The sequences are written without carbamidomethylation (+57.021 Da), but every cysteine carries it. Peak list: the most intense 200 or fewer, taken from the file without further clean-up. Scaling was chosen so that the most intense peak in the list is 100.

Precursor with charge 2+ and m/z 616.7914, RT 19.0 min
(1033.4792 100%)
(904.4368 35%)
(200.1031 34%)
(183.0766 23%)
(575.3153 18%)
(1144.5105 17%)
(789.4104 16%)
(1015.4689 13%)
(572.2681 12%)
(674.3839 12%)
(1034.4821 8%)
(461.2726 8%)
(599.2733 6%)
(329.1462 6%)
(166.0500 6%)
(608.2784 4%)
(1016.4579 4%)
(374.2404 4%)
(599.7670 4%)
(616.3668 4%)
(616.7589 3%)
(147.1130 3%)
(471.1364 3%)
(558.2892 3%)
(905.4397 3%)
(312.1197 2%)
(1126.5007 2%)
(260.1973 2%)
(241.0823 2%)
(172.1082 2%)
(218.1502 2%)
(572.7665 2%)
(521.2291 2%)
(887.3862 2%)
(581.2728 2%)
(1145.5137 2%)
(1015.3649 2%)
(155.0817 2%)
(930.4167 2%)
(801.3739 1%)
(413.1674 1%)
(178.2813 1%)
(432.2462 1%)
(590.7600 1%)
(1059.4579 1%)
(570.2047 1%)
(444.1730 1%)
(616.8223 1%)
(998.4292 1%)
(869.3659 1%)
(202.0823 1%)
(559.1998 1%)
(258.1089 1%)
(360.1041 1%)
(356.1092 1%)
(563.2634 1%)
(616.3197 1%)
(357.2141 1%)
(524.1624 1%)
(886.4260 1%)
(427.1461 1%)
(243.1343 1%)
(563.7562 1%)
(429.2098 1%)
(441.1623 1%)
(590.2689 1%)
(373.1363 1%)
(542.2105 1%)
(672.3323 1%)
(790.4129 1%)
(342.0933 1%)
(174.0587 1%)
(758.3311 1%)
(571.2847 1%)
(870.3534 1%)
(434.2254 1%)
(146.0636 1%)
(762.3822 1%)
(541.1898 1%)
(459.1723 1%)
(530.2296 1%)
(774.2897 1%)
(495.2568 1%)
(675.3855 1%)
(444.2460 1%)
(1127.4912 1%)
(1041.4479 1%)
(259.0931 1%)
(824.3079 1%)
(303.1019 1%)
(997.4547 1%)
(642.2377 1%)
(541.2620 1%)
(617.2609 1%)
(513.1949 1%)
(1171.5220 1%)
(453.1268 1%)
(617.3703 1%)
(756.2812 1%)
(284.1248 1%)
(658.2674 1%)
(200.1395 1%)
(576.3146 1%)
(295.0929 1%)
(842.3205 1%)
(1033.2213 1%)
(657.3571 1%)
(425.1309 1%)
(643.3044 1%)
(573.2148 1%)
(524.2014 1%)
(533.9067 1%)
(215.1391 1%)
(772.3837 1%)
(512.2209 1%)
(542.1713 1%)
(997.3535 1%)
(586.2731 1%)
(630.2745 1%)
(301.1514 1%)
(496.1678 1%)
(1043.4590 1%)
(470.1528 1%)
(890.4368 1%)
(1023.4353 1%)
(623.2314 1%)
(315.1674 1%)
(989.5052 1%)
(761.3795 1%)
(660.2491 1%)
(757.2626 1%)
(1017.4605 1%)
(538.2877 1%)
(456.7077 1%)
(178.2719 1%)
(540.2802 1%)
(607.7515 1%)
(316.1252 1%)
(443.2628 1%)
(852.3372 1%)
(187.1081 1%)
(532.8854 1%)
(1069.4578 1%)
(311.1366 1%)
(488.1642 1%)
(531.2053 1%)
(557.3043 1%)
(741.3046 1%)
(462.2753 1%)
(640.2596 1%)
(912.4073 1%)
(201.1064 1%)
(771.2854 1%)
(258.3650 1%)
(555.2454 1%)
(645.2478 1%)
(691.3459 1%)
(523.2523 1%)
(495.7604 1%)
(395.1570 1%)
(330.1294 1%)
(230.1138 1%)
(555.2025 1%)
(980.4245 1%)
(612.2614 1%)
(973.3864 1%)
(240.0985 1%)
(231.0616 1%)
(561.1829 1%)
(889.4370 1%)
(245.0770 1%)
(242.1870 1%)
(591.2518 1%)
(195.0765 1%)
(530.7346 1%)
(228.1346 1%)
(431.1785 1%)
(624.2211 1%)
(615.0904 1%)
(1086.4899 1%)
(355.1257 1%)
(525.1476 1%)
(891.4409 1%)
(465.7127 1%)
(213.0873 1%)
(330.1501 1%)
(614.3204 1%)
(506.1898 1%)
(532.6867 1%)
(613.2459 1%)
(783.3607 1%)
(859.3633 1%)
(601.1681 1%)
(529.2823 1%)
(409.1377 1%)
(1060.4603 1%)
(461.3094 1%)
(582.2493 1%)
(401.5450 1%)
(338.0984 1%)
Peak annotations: 147.11 is y1, 172.11 is a2, 183.08 is b2-NH3, 200.10 is b2, 200.14 is int NL-CO, 201.11 is b2 isotope, 202.08 is int NS, 228.13 is int NL, 230.11 is int QE-CO, 231.06 is int DD, 240.10 is int QE-H2O, 242.19 is y2-H2O, 245.08 is int ED, 258.11 is int QE, 260.20 is y2, 301.15 is a3, 311.14 is b3-H2O, 312.12 is b3-NH3, 315.17 is int SNL, 316.13 is int NSN, 329.15 is b3, 330.13 is int DDV, 330.15 is b3 isotope, 342.09 is int EDD-H2O, 355.13 is int QED-H2O, 357.21 is y3-NH3, 360.10 is int EDD, 373.14 is int QED, 374.24 is y3, 427.15 is b4-NH3, 429.21 is int NSNL, 443.26 is y4-H2O, 444.17 is b4, 444.25 is y4-NH3, 459.17 is int EDDV, 461.27 is y4, 462.28 is y4 isotope, 488.16 is int QEDD, 531.21 is a5, 541.19 is b5-H2O, 542.17 is b5-NH3, 557.30 is y5-H2O, 558.29 is y5-NH3, 559.20 is b5, 572.27 is y10-H2O++, 572.77 is y10-H2O++ isotope, 575.32 is y5, 576.31 is y5 isotope, 581.27 is y10++, 608.28 is parent-NH3++, 630.27 is a6, 640.26 is b6-H2O, 657.36 is y6-NH3, 658.27 is b6, 674.38 is y6, 675.39 is y6 isotope, 772.38 is y7-NH3, 789.41 is y7, 790.41 is y7 isotope, 842.32 is b8-NH3, 886.43 is y8-H2O, 904.44 is y8, 905.44 is y8 isotope, 973.39 is b9, 1015.47 is y9-H2O, 1016.46 is y9-NH3, 1017.46 is y9-NH3 isotope, 1033.48 is y9, 1034.48 is y9 isotope, 1144.51 is y10-NH3, 1145.51 is y10-NH3 isotope
Suggested sequence: AQEDDVNSNLK (secure)
Formula: C49H81N15O22; Calculated mass: 1231.5681 Da; Mass error: +0.2 ppm; Cleavages seen: 10 of 10; Source protein: 5'-3' DNA helicase ZGRF1 (ZGRF1, Q86YA3); Position in protein: 354-364; Order not fixed by the main ion series: none

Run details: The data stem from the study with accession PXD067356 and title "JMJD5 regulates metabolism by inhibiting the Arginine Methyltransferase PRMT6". Species in the dataset: Homo sapiens and Mus musculus. Sample conditions: genotype: JMJD5 catalytically dead mutant. The digestion used trypsin. The instrument in this experiment was Orbitrap Fusion Lumos; ions were fragmented by HCD.